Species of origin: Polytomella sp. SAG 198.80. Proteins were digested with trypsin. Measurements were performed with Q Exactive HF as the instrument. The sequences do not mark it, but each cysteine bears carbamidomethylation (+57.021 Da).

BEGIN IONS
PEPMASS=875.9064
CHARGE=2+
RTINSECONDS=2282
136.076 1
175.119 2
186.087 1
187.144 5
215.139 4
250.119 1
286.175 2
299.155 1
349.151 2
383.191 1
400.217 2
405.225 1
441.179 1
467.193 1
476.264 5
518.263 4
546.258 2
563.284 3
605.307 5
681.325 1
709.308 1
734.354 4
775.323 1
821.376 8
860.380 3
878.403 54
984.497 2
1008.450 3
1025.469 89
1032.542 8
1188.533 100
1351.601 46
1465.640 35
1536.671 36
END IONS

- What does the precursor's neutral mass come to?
  1749.798 Da, i.e. (m/z − 1.00728) × 2.

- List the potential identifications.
  TLANYYFGSEEAMVR
ID confidence: 0.99

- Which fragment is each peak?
  imm(Y) at 136.076, y1 at 175.119, internal AN at 186.087, a2 at 187.144, b2 at 215.139, b3 at 286.175, internal ANY at 349.151, b4-NH3 at 383.191, b4 at 400.217, y3 at 405.225, internal NYY at 441.179, y4 at 476.264, b5-NH3 at 546.258, b5 at 563.284, y5 at 605.307, y6 at 734.354, y7 at 821.376, y8 at 878.403, y9-NH3 at 1008.450, y9 at 1025.469, y10 at 1188.533, y11 at 1351.601, y12 at 1465.640, y13 at 1536.671

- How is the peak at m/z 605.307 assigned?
  m/z 605.307 is labelled y5, which refers to the last 5 residues (EAMVR), charge 1+.

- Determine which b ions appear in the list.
  b2, b3, b4 and b5.

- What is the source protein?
  Clp R domain-containing protein (PPAR00522_LOCUS14104, A0A7S0V3A7, Polytomella parva), residues 600 to 614.